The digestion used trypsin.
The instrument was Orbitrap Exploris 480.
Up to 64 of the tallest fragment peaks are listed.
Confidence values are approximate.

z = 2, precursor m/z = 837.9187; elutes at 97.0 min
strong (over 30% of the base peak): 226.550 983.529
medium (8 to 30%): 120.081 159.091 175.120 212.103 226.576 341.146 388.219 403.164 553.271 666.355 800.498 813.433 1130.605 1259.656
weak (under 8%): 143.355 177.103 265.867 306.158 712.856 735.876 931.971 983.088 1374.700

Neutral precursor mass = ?
Mass (neutral) 1673.823 Da, computed as (m/z − 1.00728) × 2.

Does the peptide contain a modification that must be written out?
The answer is no.

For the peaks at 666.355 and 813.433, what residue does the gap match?
The gap comes to 147.078. The residue that fits is phenylalanine (F), residue mass 147.068.

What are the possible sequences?
- GFPNEFGIFLNYTR	0.99

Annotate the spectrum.
F immonium 120.081 | y1 175.120 | a2 177.103 | int PNE 341.146 | y4 553.271 | y5 666.355 | y12++ 735.876 | y6 813.433 | y8 983.529 | y9 1130.605 | y10 1259.656

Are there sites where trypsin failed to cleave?
Count: 0.